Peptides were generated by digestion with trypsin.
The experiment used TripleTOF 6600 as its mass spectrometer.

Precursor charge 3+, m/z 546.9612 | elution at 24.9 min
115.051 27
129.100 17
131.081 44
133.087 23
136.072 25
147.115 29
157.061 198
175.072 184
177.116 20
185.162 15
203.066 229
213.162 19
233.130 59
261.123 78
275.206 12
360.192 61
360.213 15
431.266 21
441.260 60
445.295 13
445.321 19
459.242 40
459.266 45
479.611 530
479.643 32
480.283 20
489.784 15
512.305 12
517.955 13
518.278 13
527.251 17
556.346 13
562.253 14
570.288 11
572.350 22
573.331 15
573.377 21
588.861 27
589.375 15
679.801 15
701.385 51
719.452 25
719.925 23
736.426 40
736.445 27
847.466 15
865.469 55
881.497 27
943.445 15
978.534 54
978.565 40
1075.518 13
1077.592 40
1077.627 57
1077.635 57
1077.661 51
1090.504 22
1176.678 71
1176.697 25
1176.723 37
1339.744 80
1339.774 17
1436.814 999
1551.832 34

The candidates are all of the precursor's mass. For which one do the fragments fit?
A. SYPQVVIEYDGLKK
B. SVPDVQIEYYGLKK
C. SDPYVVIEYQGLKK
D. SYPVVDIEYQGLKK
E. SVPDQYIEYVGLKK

SDPYVVIEYQGLKK, listed as C.

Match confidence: 0.99
Matched peaks:
y12	1436.814
y12^3	479.611
b2	203.066
a2	175.072
int(PY)	261.123
int(PYV)	360.192
int(PY-28)	233.130
y9	1077.627
y7	865.469
int(PYVVIE)	701.385
int(PYVV)	459.266
y6	736.426
y8	978.565
y13	1551.832
y1	147.115
y10^2	588.861
y10	1176.697
int(PYVVI)	572.350
y5	573.377
int(VI)	213.162
y4	445.321
y11	1339.774
y1-18	129.100
y8^2	489.784
int(VI-28)	185.162
y7-18	847.466
y6-17^2	360.213
b5	562.253
y13^3	517.955
y5-17	556.346
y2	275.206